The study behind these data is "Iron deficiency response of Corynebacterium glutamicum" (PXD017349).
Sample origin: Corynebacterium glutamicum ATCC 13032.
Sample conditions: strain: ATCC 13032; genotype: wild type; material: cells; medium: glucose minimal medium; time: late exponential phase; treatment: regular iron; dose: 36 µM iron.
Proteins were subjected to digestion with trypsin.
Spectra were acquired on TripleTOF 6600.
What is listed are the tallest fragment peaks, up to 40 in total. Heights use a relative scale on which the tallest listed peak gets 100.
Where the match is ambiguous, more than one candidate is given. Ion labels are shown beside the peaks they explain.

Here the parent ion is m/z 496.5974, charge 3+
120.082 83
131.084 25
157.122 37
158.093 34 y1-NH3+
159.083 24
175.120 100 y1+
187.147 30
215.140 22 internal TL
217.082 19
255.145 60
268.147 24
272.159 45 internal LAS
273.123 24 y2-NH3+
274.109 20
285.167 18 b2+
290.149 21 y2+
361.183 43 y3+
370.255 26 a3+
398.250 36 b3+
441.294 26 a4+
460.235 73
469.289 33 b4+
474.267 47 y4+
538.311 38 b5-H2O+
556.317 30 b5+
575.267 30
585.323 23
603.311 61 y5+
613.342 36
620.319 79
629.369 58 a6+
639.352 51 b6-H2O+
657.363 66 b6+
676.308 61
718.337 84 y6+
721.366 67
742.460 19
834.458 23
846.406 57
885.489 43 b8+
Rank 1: RQLASTLDELADR
Confidence: 0.99
Could also be: none
PTMs: none
Chemical formula: C61H106N20O23
Error: -2.4 ppm
Matched intensity: 54%
Protein's organism: Corynebacterium glutamicum
Order not fixed by the main ion series: R1-Q2